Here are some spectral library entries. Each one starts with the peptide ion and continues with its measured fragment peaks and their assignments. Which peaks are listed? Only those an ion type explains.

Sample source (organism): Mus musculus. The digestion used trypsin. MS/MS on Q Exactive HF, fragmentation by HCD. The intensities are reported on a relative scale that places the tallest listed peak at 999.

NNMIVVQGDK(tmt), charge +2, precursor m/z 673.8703
104.053 102 immonium M
185.165 18 int. IV-CO
201.098 60 a2+
211.083 20 b2-H2O+
212.067 198 b2-NH3+
213.160 24 int. IV
217.137 53 int. MI-CO
218.096 20 int. NM-CO
228.135 16 int. VQ
229.093 999 b2+
230.170 371 intact tag
245.132 46 int. MI
246.091 31 int. NM
332.139 66 a3+
342.123 35 b3-H2O+
343.107 161 b3-NH3+
344.200 22 int. MIV
359.175 32 int. NMI
360.134 666 b3+
376.276 465 y1+
445.223 17 a4+
456.191 47 b4-NH3+
473.218 79 b4+
491.303 74 y2+
548.324 385 y3+
555.260 16 b5-NH3+
572.287 15 b5+
658.373 61 y4-H2O+
659.357 120 y4-NH3+
676.383 292 y4+
775.451 359 y5+
857.492 17 y6-NH3+
874.520 284 y6+
987.604 75 y7+
Reliability: firm, 99%

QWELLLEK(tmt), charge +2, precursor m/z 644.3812
101.071 73 a1+
102.055 309 immonium E
159.092 171 immonium W
199.181 92 int. LL-CO
215.139 99 int. EL-CO
227.175 69 int. LL
230.170 943 intact tag
243.134 105 int. EL
287.150 307 a2+
297.135 371 b2-H2O+
298.119 631 b2-NH3+
315.145 132 b2+
316.129 98 int. WE
356.218 49 int. ELL
376.276 999 y1+
426.177 329 b3-H2O+
427.161 405 b3-NH3+
444.188 199 b3+
487.308 107 y6++
505.318 820 y2+
539.261 156 b4-H2O+
618.402 909 y3+
731.487 525 y4+
844.571 245 y5+
973.613 167 y6+
Reliability: firm, 99%

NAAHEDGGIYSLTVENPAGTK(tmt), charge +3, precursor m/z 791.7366
110.072 163 immonium H
136.076 569 immonium Y
141.102 113 int. PA-CO
169.097 94 int. PA
173.129 269 int. SL-CO
186.087 55 b2+
197.129 65 int. LT-H2O
201.123 135 int. SL
209.103 34 int. AH
212.103 42 int. NP
215.139 34 int. LT
223.108 37 int. YS-CO
226.082 35 int. EN-H2O
229.118 60 int. VE
230.170 350 intact tag
233.092 79 int. YS-H2O
244.093 40 int. EN
251.102 60 int. YS
267.109 43 int. HE
284.160 177 int. SLT-H2O
302.171 40 int. SLT
351.721 90 y5++
366.189 41 a4+
376.276 337 y1+
382.136 47 int. HED
394.183 124 b4+
477.323 191 y2+
516.335 51 y3-H2O+
523.226 126 b5+
534.345 696 y3+
549.236 45 b11-H2O++
558.241 35 b11++
605.382 383 y4+
638.253 111 b6+
684.424 76 y5-H2O+
695.276 52 b7+
702.435 999 y5+
734.285 39 b8-H2O+
735.268 56 b8-NH3+
752.296 436 b8+
799.450 36 y6-NH3+
816.478 185 y6+
837.385 161 a9+
847.369 37 b9-H2O+
848.350 51 b9-NH3+
865.380 674 b9+
927.510 42 y7-H2O+
928.493 34 y7-NH3+
945.520 114 y7+
1028.443 199 b10+
1044.589 34 y8+
1097.464 198 b11-H2O+
1115.476 101 b11+
1311.596 85 b13-H2O+
Reliability: firm, 99%